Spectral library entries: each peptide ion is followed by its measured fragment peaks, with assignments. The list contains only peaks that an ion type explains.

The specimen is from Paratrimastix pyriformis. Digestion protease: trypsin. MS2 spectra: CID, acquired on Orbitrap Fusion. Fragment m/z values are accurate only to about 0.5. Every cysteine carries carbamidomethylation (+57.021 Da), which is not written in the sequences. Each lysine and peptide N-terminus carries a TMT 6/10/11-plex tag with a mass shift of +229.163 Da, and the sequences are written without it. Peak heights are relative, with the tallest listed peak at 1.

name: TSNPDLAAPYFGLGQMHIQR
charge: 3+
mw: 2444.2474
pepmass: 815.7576
ms2:
- mz: 416.30
  intensity: 0.06
  label: "y3"
- mz: 429.43
  intensity: 0.28
  label: "b6^2+"
- mz: 464.76
  intensity: 0.22
  label: "b7^2+"
- mz: 520.38
  intensity: 0.07
  label: "y9^2+"
- mz: 532.32
  intensity: 0.16
  label: "b3"
- mz: 533.23
  intensity: 0.05
  label: "b3 isotope"
- mz: 553.26
  intensity: 0.15
  label: "y4"
- mz: 554.37
  intensity: 0.05
  label: "y4 isotope"
- mz: 593.73
  intensity: 0.09
  label: "y10^2+"
- mz: 684.28
  intensity: 0.09
  label: "y5"
- mz: 685.38
  intensity: 0.05
  label: "y5 isotope"
- mz: 724.18
  intensity: 1.00
  label: "y12^2+"
- mz: 744.40
  intensity: 0.40
  label: "b5"
- mz: 745.43
  intensity: 0.12
  label: "b5 isotope"
- mz: 759.69
  intensity: 0.20
  label: "y13^2+"
- mz: 794.83
  intensity: 0.22
  label: "y14^2+"
- mz: 857.33
  intensity: 0.11
  label: "b6"
- mz: 858.44
  intensity: 0.05
  label: "b6 isotope"
- mz: 869.47
  intensity: 0.24
  label: "y7"
- mz: 870.46
  intensity: 0.13
  label: "y7 isotope"
- mz: 928.51
  intensity: 0.22
  label: "b7"
- mz: 929.52
  intensity: 0.13
  label: "b7 isotope"
- mz: 947.14
  intensity: 0.06
  label: "b16^2+"
- mz: 982.49
  intensity: 0.10
  label: "y8 or b8-NH3"
- mz: 999.60
  intensity: 0.82
  label: "b8"
- mz: 1000.69
  intensity: 0.46
  label: "b8 isotope"
- mz: 1015.75
  intensity: 0.18
  label: "b17^2+"
- mz: 1039.56
  intensity: 0.24
  label: "y9"
- mz: 1040.54
  intensity: 0.12
  label: "y9 isotope"
- mz: 1136.52
  intensity: 0.18
  label: "b19^2+"
- mz: 1186.71
  intensity: 0.07
  label: "y10"
- mz: 1187.69
  intensity: 0.06
  label: "y10 isotope"
- mz: 1349.68
  intensity: 0.03
  label: "y11"
- mz: 1446.84
  intensity: 0.27
  label: "y12"
- mz: 1447.85
  intensity: 0.29
  label: "y12 isotope"
ID confidence: very strong

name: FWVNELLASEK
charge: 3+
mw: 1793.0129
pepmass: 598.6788
ms2:
- mz: 376.29
  intensity: 0.57
  label: "y1"
- mz: 453.24
  intensity: 0.11
  label: "b5^2+"
- mz: 505.24
  intensity: 0.28
  label: "y2"
- mz: 506.37
  intensity: 0.04
  label: "y2 isotope"
- mz: 509.79
  intensity: 0.73
  label: "b6^2+ or y7^2+"
- mz: 566.41
  intensity: 1.00
  label: "b7^2+"
- mz: 574.36
  intensity: 0.07
  label: "y3-H2O"
- mz: 592.33
  intensity: 0.45
  label: "y3"
- mz: 593.28
  intensity: 0.04
  label: "y3 isotope"
- mz: 645.37
  intensity: 0.40
  label: "b9^2+"
- mz: 663.39
  intensity: 0.29
  label: "y4"
- mz: 709.53
  intensity: 0.07
  label: "y10^2+"
- mz: 905.55
  intensity: 0.12
  label: "b5"
- mz: 1018.77
  intensity: 0.23
  label: "y7 or b6"
- mz: 1131.81
  intensity: 0.05
  label: "b7"
ID confidence: very strong

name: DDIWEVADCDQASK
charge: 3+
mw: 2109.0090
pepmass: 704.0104
ms2:
- mz: 376.34
  intensity: 0.18
  label: "y1"
- mz: 377.25
  intensity: 0.02
  label: "y1 isotope"
- mz: 460.20
  intensity: 0.02
  label: "b2"
- mz: 463.32
  intensity: 0.55
  label: "y2"
- mz: 464.29
  intensity: 0.05
  label: "y2 isotope"
- mz: 494.29
  intensity: 0.13
  label: "b6^2+"
- mz: 516.35
  intensity: 0.03
  label: "y3-H2O"
- mz: 529.76
  intensity: 0.11
  label: "b7^2+"
- mz: 534.24
  intensity: 0.31
  label: "y3"
- mz: 562.24
  intensity: 0.06
  label: "y8^2+"
- mz: 573.32
  intensity: 0.07
  label: "b3"
- mz: 611.81
  intensity: 0.06
  label: "y9^2+"
- mz: 759.35
  intensity: 0.09
  label: "b4"
- mz: 777.39
  intensity: 0.09
  label: "y5"
- mz: 788.90
  intensity: 0.03
  label: "b11^2+"
- mz: 824.37
  intensity: 1.00
  label: "b12^2+"
- mz: 867.92
  intensity: 0.14
  label: "b13^2+"
- mz: 888.42
  intensity: 0.18
  label: "b5"
- mz: 937.43
  intensity: 0.03
  label: "y6"
- mz: 987.73
  intensity: 0.29
  label: "b6"
- mz: 1058.63
  intensity: 0.15
  label: "b7"
- mz: 1059.72
  intensity: 0.03
  label: "b7 isotope"
- mz: 1123.57
  intensity: 0.02
  label: "y8"
- mz: 1173.66
  intensity: 0.05
  label: "b8"
- mz: 1174.68
  intensity: 0.02
  label: "b8 isotope"
ID confidence: very strong

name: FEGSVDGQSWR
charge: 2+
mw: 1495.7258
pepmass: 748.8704
ms2:
- mz: 344.20
  intensity: 0.03
  label: "y2-NH3"
- mz: 349.33
  intensity: 0.03
  label: "a1"
- mz: 377.39
  intensity: 0.06
  label: "b1"
- mz: 431.17
  intensity: 0.02
  label: "y3-NH3"
- mz: 448.27
  intensity: 0.01
  label: "y3"
- mz: 478.36
  intensity: 0.04
  label: "a2"
- mz: 506.19
  intensity: 0.15
  label: "b2"
- mz: 507.09
  intensity: 0.01
  label: "b2 isotope"
- mz: 563.25
  intensity: 0.03
  label: "b3"
- mz: 616.29
  intensity: 0.03
  label: "y5-NH3"
- mz: 633.26
  intensity: 1.00
  label: "y5"
- mz: 634.39
  intensity: 0.07
  label: "y5 isotope"
- mz: 650.34
  intensity: 0.09
  label: "b4"
- mz: 739.93
  intensity: 0.22
  label: "precursor-H2O^2+"
- mz: 847.41
  intensity: 0.03
  label: "y7"
- mz: 864.48
  intensity: 0.93
  label: "b6"
- mz: 921.51
  intensity: 0.03
  label: "b7"
- mz: 991.51
  intensity: 0.17
  label: "y9"
- mz: 992.56
  intensity: 0.01
  label: "y9 isotope"
- mz: 1049.60
  intensity: 0.11
  label: "b8"
- mz: 1102.66
  intensity: 0.02
  label: "y10-H2O"
- mz: 1118.62
  intensity: 0.04
  label: "b9-H2O"
- mz: 1120.61
  intensity: 0.09
  label: "y10"
- mz: 1136.58
  intensity: 0.06
  label: "b9"
- mz: 1322.80
  intensity: 0.03
  label: "b10"
ID confidence: very strong

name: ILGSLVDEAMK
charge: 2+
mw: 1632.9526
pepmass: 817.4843
ms2:
- mz: 315.34
  intensity: 0.19
  label: "a1"
- mz: 343.28
  intensity: 0.39
  label: "b1"
- mz: 376.36
  intensity: 0.32
  label: "y1"
- mz: 456.23
  intensity: 0.29
  label: "b2"
- mz: 507.31
  intensity: 0.28
  label: "y2"
- mz: 513.35
  intensity: 0.16
  label: "b3"
- mz: 561.32
  intensity: 0.21
  label: "y3-NH3 or y8^2+"
- mz: 578.29
  intensity: 0.47
  label: "y3"
- mz: 582.29
  intensity: 0.05
  label: "b4-H2O"
- mz: 600.37
  intensity: 0.28
  label: "b4"
- mz: 685.44
  intensity: 0.06
  label: "a5"
- mz: 695.33
  intensity: 0.12
  label: "b5-H2O"
- mz: 707.41
  intensity: 1.00
  label: "y4"
- mz: 713.48
  intensity: 0.61
  label: "b5"
- mz: 714.58
  intensity: 0.06
  label: "b5 isotope"
- mz: 794.44
  intensity: 0.06
  label: "b6-H2O"
- mz: 808.46
  intensity: 0.44
  label: "precursor-H2O^2+"
- mz: 822.44
  intensity: 0.08
  label: "y5"
- mz: 921.61
  intensity: 0.44
  label: "y6"
- mz: 927.61
  intensity: 0.96
  label: "b7"
- mz: 928.79
  intensity: 0.06
  label: "b7 isotope"
- mz: 1034.66
  intensity: 0.17
  label: "y7"
- mz: 1056.80
  intensity: 0.27
  label: "b8"
- mz: 1121.66
  intensity: 0.14
  label: "y8"
- mz: 1127.78
  intensity: 0.18
  label: "b9"
- mz: 1178.78
  intensity: 0.67
  label: "y9"
- mz: 1179.82
  intensity: 0.08
  label: "y9 isotope"
- mz: 1258.83
  intensity: 0.22
  label: "b10"
- mz: 1291.90
  intensity: 0.73
  label: "y10"
- mz: 1292.74
  intensity: 0.05
  label: "y10 isotope"
ID confidence: very strong

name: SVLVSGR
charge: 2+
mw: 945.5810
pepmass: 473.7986
ms2:
- mz: 158.01
  intensity: 0.21
  label: "y1-NH3"
- mz: 175.12
  intensity: 0.17
  label: "y1"
- mz: 215.16
  intensity: 0.10
  label: "y2-NH3"
- mz: 232.23
  intensity: 0.04
  label: "y2"
- mz: 289.22
  intensity: 0.07
  label: "a1"
- mz: 317.25
  intensity: 0.19
  label: "b1"
- mz: 319.23
  intensity: 0.10
  label: "y3"
- mz: 388.28
  intensity: 0.05
  label: "a2"
- mz: 398.21
  intensity: 0.04
  label: "b2-H2O"
- mz: 401.25
  intensity: 0.05
  label: "y4-NH3"
- mz: 416.26
  intensity: 0.29
  label: "b2"
- mz: 418.29
  intensity: 0.11
  label: "y4"
- mz: 464.76
  intensity: 0.95
  label: "precursor-H2O^2+"
- mz: 501.31
  intensity: 0.03
  label: "a3"
- mz: 529.32
  intensity: 0.66
  label: "b3"
- mz: 531.29
  intensity: 0.29
  label: "y5"
- mz: 600.39
  intensity: 0.07
  label: "a4"
- mz: 628.44
  intensity: 1.00
  label: "b4"
- mz: 630.38
  intensity: 0.30
  label: "y6"
- mz: 697.53
  intensity: 0.08
  label: "b5-H2O"
- mz: 715.41
  intensity: 0.45
  label: "b5"
- mz: 754.52
  intensity: 0.15
  label: "b6-H2O"
- mz: 772.50
  intensity: 0.28
  label: "b6"
- mz: 773.56
  intensity: 0.03
  label: "b6 isotope"
ID confidence: very strong